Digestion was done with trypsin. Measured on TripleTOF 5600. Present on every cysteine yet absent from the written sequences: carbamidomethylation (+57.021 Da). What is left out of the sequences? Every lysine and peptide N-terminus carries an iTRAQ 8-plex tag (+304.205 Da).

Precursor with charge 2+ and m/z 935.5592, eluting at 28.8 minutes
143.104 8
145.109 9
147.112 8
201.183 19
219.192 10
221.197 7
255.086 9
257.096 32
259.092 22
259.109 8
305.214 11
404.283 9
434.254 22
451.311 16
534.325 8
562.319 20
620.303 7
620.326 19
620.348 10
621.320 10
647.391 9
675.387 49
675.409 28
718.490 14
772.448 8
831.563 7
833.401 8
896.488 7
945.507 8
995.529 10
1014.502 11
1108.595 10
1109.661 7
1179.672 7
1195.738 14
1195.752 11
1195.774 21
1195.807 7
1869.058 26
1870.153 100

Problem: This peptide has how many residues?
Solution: 12 residues in total.

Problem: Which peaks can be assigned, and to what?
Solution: 451.311: y1 +K, 718.490: y4 +GPI, 831.563: y5 +L, 1195.774: y9, 434.254: b1 +E, 562.319: b2 +Q, 675.409: b3 +L, 772.448: b4 +P, 534.325: a2, 647.391: a3, 305.214: tag ion

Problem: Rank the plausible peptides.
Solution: EQLPPGILGPIK
Probability: 0.90

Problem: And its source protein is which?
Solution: Sialidase domain-containing protein (Ahy_B01g055118, A0A445AV55), residues 15 to 26; number of other genes with the same peptide: 1.

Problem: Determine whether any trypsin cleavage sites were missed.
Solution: None present.

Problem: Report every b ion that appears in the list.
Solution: b1, b2, b3 and b4.